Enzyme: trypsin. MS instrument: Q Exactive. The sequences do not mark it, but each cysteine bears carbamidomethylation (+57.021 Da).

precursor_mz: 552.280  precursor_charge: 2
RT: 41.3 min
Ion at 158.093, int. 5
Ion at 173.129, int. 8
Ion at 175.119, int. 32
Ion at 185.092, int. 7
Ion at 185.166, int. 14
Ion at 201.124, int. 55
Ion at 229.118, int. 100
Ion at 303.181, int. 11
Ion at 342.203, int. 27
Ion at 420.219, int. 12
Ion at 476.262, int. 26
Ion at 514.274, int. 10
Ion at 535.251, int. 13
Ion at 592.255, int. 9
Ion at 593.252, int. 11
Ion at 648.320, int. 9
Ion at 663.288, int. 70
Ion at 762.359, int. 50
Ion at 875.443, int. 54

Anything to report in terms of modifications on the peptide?
No reportable modification.

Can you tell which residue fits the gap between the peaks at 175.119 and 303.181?
A residue mass of 128.059, that of glutamine (Q), matches the observed gap of 128.062.

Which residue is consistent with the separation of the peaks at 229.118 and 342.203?
The separation is 113.085, consistent with leucine or isoleucine (L/I) at residue mass 113.084.

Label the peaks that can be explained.
b(2) (229.118); y(5) (663.288); a(2) (201.124); y(7) (875.443); y(6) (762.359); y(1) (175.119); b(3) (342.203); y(2) (303.181); y(4) (592.255); y(1)-NH3 (158.093)

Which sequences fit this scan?
VELVACEQR (very high, 99%)